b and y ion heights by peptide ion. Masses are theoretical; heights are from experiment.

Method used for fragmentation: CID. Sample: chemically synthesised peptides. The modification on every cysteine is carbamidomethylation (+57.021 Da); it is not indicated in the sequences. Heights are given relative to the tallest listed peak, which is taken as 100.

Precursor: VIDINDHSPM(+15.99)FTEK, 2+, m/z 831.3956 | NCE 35
276.155; 7 [y2]
328.187; 35 [b3]
377.203; 15 [y3]
428.199; 2 [y7^2]
441.271; 13 [b4]
496.729; 7 [y8^2]
524.271; 17 [y4]
554.242; 12 [y9^2]
555.314; 13 [b5]
569.763; 3 [b10^2]
611.264; 18 [y10^2]
643.298; 18 [b11^2]
667.806; 73 [y11^2]
670.341; 18 [b6]
671.307; 10 [y5]
693.822; 40 [b12^2]
725.319; 100 [y12^2]
758.343; 7 [b13^2]
768.360; 75 [y6]
781.861; 27 [y13^2]
807.400; 43 [b7]
855.392; 60 [y7]
894.432; 57 [b8]
992.451; 53 [y8]
1107.478; 27 [y9]
1138.520; 15 [b10]
1221.521; 45 [y10]
1285.588; 15 [b11]
1334.604; 7 [y11]
1386.636; 10 [b12]
1449.631; 10 [y12]
1515.678; 15 [b13]

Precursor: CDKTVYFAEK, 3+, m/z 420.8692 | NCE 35
147.113; 6 [y1]
202.584; 2 [b3^2]
247.634; 20 [y4^2]
253.107; 3 [b4^2]
276.065; 6 [b2]
302.642; 16 [b5^2]
329.166; 64 [y5^2]
347.193; 53 [y3]
378.700; 8 [y6^2]
384.173; 39 [b6^2]
404.160; 11 [b3]
457.707; 14 [b7^2]
493.226; 11 [b8^2]
494.261; 100 [y4]
505.208; 10 [b4]
550.785; 4 [y9^2]
557.747; 8 [b9^2]
604.276; 44 [b5]
657.324; 69 [y5]
756.393; 2 [y6]
767.339; 13 [b6]

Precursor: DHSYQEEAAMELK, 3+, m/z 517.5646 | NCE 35
253.093; 2 [b2]
260.197; 12 [y2]
260.644; 7 [y4^2]
296.162; 4 [y5^2]
316.127; 11 [b5^2]
331.681; 9 [y6^2]
380.648; 19 [b6^2]
389.239; 12 [y3]
396.202; 5 [y7^2]
445.170; 48 [b7^2]
460.723; 9 [y8^2]
480.688; 100 [b8^2]
503.188; 9 [b4]
520.280; 2 [y4]
581.727; 6 [b10^2]
591.317; 68 [y5]
606.284; 9 [y10^2]
631.247; 18 [b5]
646.248; 17 [b11^2]
662.354; 56 [y6]
702.790; 22 [b12^2]
760.290; 12 [b6]
791.397; 16 [y7]
889.332; 10 [b7]
920.439; 7 [y8]
960.369; 4 [b8]
1031.406; 3 [b9]

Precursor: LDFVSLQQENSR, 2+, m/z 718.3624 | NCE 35
229.118; 2 [b2]
262.151; 6 [y2]
376.187; 36 [b3]
475.255; 19 [b4]
481.239; 2 [y8^2]
505.237; 21 [y4]
562.287; 8 [b5]
604.307; 31 [y10^2]
633.295; 39 [y5]
661.820; 1 [y11^2]
675.371; 18 [b6]
761.354; 52 [y6]
803.430; 16 [b7]
874.438; 24 [y7]
931.488; 11 [b8]
961.470; 100 [y8]
1060.538; 20 [y9]
1174.574; 6 [b10]
1207.607; 1 [y10]
1261.606; 4 [b11]